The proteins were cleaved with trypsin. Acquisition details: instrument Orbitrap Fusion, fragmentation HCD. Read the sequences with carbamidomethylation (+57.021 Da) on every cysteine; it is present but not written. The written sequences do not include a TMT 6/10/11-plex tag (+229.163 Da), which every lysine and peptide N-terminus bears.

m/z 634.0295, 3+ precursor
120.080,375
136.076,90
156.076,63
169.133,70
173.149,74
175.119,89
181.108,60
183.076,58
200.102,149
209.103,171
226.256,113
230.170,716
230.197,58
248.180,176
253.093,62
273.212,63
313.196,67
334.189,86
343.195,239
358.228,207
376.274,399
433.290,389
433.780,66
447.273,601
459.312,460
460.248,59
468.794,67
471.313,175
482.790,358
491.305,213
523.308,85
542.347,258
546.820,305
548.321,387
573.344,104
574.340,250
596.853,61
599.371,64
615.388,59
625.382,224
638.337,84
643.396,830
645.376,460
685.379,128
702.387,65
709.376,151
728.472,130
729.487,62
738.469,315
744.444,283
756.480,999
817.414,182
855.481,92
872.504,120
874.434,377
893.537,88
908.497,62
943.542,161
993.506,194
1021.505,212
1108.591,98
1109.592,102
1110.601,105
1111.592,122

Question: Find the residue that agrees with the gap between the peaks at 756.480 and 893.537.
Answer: The residue matching the gap of 137.057 is histidine (H), residue mass 137.059.

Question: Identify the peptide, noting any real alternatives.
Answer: QIATLHAQVADM(ox)K, confident

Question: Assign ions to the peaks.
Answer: 756.480 b5+ | 643.396 b4+ | 230.170 tag ion | 447.273 b6++ | 459.312 y2-CH4SO+ | 645.376 y4-CH4SO+ | 376.274 y1+ | 482.790 b7++ | 738.469 b5-H2O+ | 546.820 b8++ | 744.444 y5-CH4SO+ | 542.347 b3+ | 574.340 y3-CH4SO+ | 625.382 b4-H2O+ | 358.228 b1+ | 471.313 b2+ | 943.542 y7-CH4SO+ | 709.376 y4+ | 872.504 y6-CH4SO+ | 893.537 b6+ | 523.308 y2+ | 638.337 y3+

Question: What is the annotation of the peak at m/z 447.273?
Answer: Ion: b6++. m/z: 447.273. Corresponds to the first 6 residues (QIATLH), charge 2+.

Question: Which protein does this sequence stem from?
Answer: Myosin-9 (MYH9, P35579), residues 1358 to 1370.

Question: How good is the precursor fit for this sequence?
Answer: With a calculated m/z of 634.0291, the error comes to +0.7 ppm.